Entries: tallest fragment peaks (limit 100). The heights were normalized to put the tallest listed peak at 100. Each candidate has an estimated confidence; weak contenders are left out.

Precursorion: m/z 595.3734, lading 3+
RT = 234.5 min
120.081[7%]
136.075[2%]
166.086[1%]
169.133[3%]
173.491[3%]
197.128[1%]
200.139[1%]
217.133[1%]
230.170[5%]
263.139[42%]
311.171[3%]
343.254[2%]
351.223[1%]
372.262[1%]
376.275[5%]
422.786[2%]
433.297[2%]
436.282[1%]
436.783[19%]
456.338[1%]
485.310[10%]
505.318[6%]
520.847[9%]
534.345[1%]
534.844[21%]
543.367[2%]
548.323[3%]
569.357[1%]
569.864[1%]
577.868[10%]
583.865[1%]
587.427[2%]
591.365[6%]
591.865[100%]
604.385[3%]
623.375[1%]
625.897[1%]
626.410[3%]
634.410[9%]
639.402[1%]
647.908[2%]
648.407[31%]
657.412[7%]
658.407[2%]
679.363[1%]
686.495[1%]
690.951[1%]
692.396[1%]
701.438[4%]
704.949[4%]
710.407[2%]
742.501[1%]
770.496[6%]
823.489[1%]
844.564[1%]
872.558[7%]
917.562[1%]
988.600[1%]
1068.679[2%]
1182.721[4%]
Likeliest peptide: (tmt)-K(tmt)VGEPVNLLIPF
Confidence: secure, 99%
Other possibilities: n/a
PTMs: a TMT 6/10/11-plex tag on the N-terminus and a TMT 6/10/11-plex tag on K1 | Error: -1.7 ppm | Share of listed intensity explained: 70% | Bond coverage: 11 of 11 | Residues whose order the peaks leave open: none
Annotated peaks:
120.081,imm(F)
166.086,y1
169.133,internal PV-28
197.128,internal PV
230.170,whole tag
263.139,y2
311.171,internal PVN
372.262,b3^2
436.783,b4^2
485.310,b5^2
534.844,b6^2
587.427,b1
591.865,b7^2
639.402,b8-18^2
648.407,b8^2
686.495,b2
704.949,b9^2
844.564,a4
872.558,b4
1068.679,b6
1182.721,b7

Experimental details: The sample derives from Sus scrofa domesticus. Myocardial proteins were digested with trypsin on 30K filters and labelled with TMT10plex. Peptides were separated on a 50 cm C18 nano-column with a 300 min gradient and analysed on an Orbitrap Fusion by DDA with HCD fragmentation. Experimental condition: strain: Large White; material: myocardial tissue. Enzyme: trypsin. Fragmentation was carried out by HCD, with Orbitrap Fusion as the instrument.